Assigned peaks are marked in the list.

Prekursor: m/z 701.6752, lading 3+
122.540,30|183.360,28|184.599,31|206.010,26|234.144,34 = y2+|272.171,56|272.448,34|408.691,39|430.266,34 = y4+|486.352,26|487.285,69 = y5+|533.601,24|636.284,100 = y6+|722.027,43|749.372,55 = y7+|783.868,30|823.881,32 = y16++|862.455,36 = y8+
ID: GVAQTPGSVEEDALLC[+45.9877]GPVSK
Certainty: probable
Modifications: methylthio (MMTS) blocking on C16; Chemical formula: C88H147N23O32S2; Error: +0.7 ppm; Share of listed intensity explained: 50%; Bonds covered: 7 of 20; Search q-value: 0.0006; From protein: Mitochondrial genome maintenance exonuclease 1 (MGME1, Q9BQP7); Protein's organism: Homo sapiens; Measured neutral mass: 2102.004 Da; Residues whose order the peaks leave open: G1-T5, P6-A13, P18-V19, S20-K21

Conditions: Taxonomy: Homo sapiens. Sample conditions: strain: HEK293T; material: whole-cell lysate; extract: none (whole-cell digest); pool: Control-PEROXO and HA-PEROXO cells combined, high pH fractionated. The digesting enzyme was trypsin. Spectra were acquired on Q Exactive HF-X.